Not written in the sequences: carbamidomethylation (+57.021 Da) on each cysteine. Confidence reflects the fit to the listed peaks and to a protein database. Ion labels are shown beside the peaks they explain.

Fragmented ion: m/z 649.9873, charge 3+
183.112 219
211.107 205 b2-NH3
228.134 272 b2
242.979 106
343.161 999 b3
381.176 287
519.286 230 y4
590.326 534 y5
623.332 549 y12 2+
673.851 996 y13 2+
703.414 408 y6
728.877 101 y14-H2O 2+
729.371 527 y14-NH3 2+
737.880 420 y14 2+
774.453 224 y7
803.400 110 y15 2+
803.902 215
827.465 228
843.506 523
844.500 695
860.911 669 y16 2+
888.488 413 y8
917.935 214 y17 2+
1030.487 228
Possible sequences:
1. LNDMQTSAAQNALASERK - tentative
2. LNDMQTSAAQNAIASERK - tentative

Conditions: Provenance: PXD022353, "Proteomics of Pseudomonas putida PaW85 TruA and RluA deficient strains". Species of origin: Pseudomonas putida KT2440. Recorded for this sample: strain: PaW85 (KT2440 isogenic); material: whole cells; genotype: truA deletion; medium: M9 glucose + casamino acids; time: mid-log phase. Proteolytic enzyme: trypsin. Measured on LTQ Orbitrap XL.